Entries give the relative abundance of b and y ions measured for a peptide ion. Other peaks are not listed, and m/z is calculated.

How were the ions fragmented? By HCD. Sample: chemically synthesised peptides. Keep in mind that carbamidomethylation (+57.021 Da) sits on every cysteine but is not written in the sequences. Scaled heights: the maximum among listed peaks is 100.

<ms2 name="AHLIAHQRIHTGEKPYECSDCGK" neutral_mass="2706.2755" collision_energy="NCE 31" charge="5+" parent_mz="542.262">
<mz_values>147.113 204.134 209.103 322.187 363.631 364.165 393.228 435.271 479.192 506.309 558.210 566.224 589.339 646.293 688.979 715.290 726.255 758.344 765.814 855.297</mz_values>
<intensity_values>22 25 100 29 13 51 12 11 13 10 13 40 10 19 28 19 23 32 14 9</intensity_values>
<annotation>"y1" "y2" "b2" "b3" "y6 2+" "y3" "b10 3+" "b4" "y4" "b5" "y9 2+" "y5" "b10 2+" "y16 3+" "y17 3+" "y12 2+" "y6" "y19 3+" "y13 2+" "y7"</annotation>
</ms2>

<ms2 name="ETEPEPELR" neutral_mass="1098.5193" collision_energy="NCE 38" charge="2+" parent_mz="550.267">
<mz_values>175.119 231.098 257.653 288.203 322.174 360.140 370.701 417.246 514.298 643.341 740.394 869.436 970.484</mz_values>
<intensity_values>16 5 8 15 1 1 7 4 100 12 77 6 1</intensity_values>
<annotation>"y1" "b2" "y4 2+" "y2" "y5 2+" "b3" "y6 2+" "y3" "y4" "y5" "y6" "y7" "y8"</annotation>
</ms2>

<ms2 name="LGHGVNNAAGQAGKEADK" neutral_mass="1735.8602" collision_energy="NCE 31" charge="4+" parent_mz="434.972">
<mz_values>147.113 167.092 262.140 289.656 295.661 308.172 324.172 333.177 346.677 359.690 365.193 382.196 387.195 423.719 452.230 458.232 462.219 464.262 487.749 523.267 578.305 580.289 590.314 647.336 692.347 718.373 763.385 846.432 903.453 974.490</mz_values>
<intensity_values>27 1 15 4 1 11 16 20 15 47 9 2 4 8 90 1 19 22 100 19 28 4 8 57 41 80 2 5 15 3</intensity_values>
<annotation>"y1" "y3 2+" "y2" "b6 2+" "y5 2+" "b3" "y6 2+" "y3" "b7 2+" "y7 2+" "b4" "b8 2+" "y12 3+" "y8 2+" "y9 2+" "y14 3+" "y4" "b5" "y10 2+" "y11 2+" "b6" "y12 2+" "y5" "y6" "b7" "y7" "b8" "y8" "y9" "y10"</annotation>
</ms2>

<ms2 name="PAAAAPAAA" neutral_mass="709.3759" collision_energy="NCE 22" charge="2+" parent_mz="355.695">
<mz_values>161.092 240.134 311.171 382.208 479.261 550.298 621.336</mz_values>
<intensity_values>32 39 22 59 8 100 14</intensity_values>
<annotation>"y2" "b3" "b4" "b5" "b6" "b7" "b8"</annotation>
</ms2>

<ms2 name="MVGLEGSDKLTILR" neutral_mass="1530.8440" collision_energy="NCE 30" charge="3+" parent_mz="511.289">
<mz_values>175.119 231.116 288.138 288.203 372.261 401.287 429.774 473.290 501.801 502.335 566.322 615.419 622.864 651.375 700.909 743.514 858.541 945.573 1002.594 1131.637</mz_values>
<intensity_values>4 10 3 2 1 2 1 2 12 8 17 8 7 100 26 4 3 2 8 5</intensity_values>
<annotation>"y1" "b2" "b3" "y2" "y6 2+" "y3" "y7 2+" "y8 2+" "y9 2+" "y4" "y10 2+" "y5" "y11 2+" "y12 2+" "y13 2+" "y6" "y7" "y8" "y9" "y10"</annotation>
</ms2>

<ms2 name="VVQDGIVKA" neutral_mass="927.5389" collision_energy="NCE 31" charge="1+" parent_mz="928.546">
<mz_values>199.144 218.150 317.218 327.203 487.324 499.251 602.351 612.335 711.404 730.409</mz_values>
<intensity_values>22 35 30 40 68 100 24 90 23 38</intensity_values>
<annotation>"b2" "y2" "y3" "b3" "y5" "b5" "y6" "b6" "b7" "y7"</annotation>
</ms2>

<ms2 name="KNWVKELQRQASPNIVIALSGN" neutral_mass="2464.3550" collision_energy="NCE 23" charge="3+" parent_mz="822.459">
<mz_values>133.061 190.082 277.114 390.198 461.235 528.293 574.320 656.388 673.388 691.389 734.905 840.452 896.995 946.529 1003.071 1038.589 1095.131 1138.647 1167.158 1169.137</mz_values>
<intensity_values>24 17 34 18 23 2 9 2 4 4 8 15 47 98 76 100 46 18 8 2</intensity_values>
<annotation>"y1" "y2" "y3" "y4" "y5" "b4" "y6" "b5" "y7" "b11 2+" "b12 2+" "b14 2+" "b15 2+" "b16 2+" "b17 2+" "b18 2+" "b19 2+" "b20 2+" "b21 2+" "y21 2+"</annotation>
</ms2>

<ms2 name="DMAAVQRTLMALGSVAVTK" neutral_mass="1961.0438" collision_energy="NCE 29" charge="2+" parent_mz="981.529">
<mz_values>147.113 248.160 347.229 389.149 418.266 594.797 651.339 661.388 679.850 723.366 772.377 774.472 808.418 858.495 924.016 986.509 1117.549 1188.586 1301.670</mz_values>
<intensity_values>76 100 34 26 50 43 46 48 64 41 28 17 50 23 90 38 37 23 40</intensity_values>
<annotation>"y1" "y2" "y3" "b4" "y4" "b11 2+" "b12 2+" "y7" "b13 2+" "b14 2+" "b7" "y8" "b16 2+" "y17 2+" "y18 2+" "b9" "b10" "b11" "b12"</annotation>
</ms2>

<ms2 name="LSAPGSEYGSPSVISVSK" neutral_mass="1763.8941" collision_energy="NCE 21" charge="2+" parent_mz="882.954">
<mz_values>147.113 234.145 272.160 420.245 513.267 533.329 642.309 747.378 805.373 816.483 862.394 903.515 949.426 960.536 1123.599 1252.642 1339.674 1345.663 1396.695 1493.748</mz_values>
<intensity_values>1 3 3 4 2 2 3 100 2 5 1 2 2 6 6 3 1 1 1 4</intensity_values>
<annotation>"y1" "y2" "b3" "y4" "b6" "y5" "b7" "y15 2+" "b8" "y8" "b9" "y9" "b10" "y10" "y11" "y12" "y13" "b14" "y14" "y15"</annotation>
</ms2>

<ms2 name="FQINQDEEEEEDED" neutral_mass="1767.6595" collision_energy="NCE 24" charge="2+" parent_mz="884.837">
<mz_values>263.087 276.134 378.114 389.218 503.261 631.320 746.347 765.242 875.389 894.285 1004.432 1133.475 1262.517 1506.587</mz_values>
<intensity_values>35 100 59 68 29 56 31 19 84 28 52 55 66 31</intensity_values>
<annotation>"y2" "b2" "y3" "b3" "b4" "b5" "b6" "y6" "b7" "y7" "b8" "b9" "b10" "b12"</annotation>
</ms2>

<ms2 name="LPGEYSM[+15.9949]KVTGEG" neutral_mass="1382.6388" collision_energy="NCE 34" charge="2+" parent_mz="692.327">
<mz_values>205.082 211.144 262.103 268.166 363.151 397.208 461.721 494.226 511.255 560.271 561.779 590.314 635.785 647.304 654.811 737.350 794.339 824.382 922.434 987.445 1021.502 1116.488 1122.550 1173.509 1270.562</mz_values>
<intensity_values>14 24 17 14 27 24 2 2 3 7 4 21 100 3 4 7 7 19 7 14 7 4 3 22 6</intensity_values>
<annotation>"y2" "b2" "y3" "b3" "y4" "b4" "b8 2+" "y9 2+" "b9 2+" "b5" "b10 2+" "y6" "y12 2+" "b6" "b12 2+" "y7" "b7" "y8" "b8" "y9" "b9" "y10" "b10" "y11" "y12"</annotation>
</ms2>

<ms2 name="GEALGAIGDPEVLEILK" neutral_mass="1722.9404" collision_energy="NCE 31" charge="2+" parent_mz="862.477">
<mz_values>147.113 187.071 258.108 260.197 371.193 373.281 428.214 470.789 499.251 502.324 612.335 613.356 615.408 669.357 714.476 733.927 784.384 940.571 1010.479 1055.598 1112.620 1225.704 1296.741 1351.674 1353.762 1466.846</mz_values>
<intensity_values>5 20 68 8 12 5 10 2 44 9 13 4 10 2 4 3 2 70 2 18 100 44 19 2 48 2</intensity_values>
<annotation>"y1" "b2" "b3" "y2" "b4" "y3" "b5" "y8 2+" "b6" "y4" "b7" "y11 2+" "y5" "b8" "y6" "y14 2+" "b9" "y8" "b11" "y9" "y10" "y11" "y12" "b14" "y13" "y14"</annotation>
</ms2>